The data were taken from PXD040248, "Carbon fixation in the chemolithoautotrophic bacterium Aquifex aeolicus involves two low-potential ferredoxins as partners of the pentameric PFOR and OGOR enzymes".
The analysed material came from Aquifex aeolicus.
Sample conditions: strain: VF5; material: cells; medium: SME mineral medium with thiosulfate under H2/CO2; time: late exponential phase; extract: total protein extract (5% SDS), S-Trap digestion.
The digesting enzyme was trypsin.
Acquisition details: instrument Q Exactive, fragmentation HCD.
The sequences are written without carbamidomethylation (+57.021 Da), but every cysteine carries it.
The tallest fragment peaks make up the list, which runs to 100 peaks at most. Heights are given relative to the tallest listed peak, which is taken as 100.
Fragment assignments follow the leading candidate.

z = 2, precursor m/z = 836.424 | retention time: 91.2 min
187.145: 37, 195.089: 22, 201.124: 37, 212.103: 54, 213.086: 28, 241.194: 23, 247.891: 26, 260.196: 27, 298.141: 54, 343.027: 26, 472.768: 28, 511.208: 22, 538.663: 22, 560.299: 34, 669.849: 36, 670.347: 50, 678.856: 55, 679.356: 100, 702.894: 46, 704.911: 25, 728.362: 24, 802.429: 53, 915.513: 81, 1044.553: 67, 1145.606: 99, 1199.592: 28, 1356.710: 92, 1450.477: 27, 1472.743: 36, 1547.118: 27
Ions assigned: 260.196 y2 +LK | 560.299 y5 +NGE | 802.429 y7 +EI | 915.513 y8 +I | 1044.553 y9 +E | 1145.606 y10 +T | 1356.710 y12 +PN | 678.856 y12^2 | 201.124 b2 +VT | 669.849 y12-H2O^2 | 670.347 y12-NH3^2 | 298.141 b3-H2O | 212.103 internal PN | 213.086 internal DP
Best candidate: VTDPNTEIEINGELK (0.99)
Mods: none; Chemical formula: C71H118N18O28; Calculated mass: 1670.8363 Da; Bonds covered: 8 of 14; Source protein: Tyrosine--tRNA ligase (tyrS, O67632); Location: 364-378; Protein's organism: Aquifex aeolicus; Observed mass: 1670.833 Da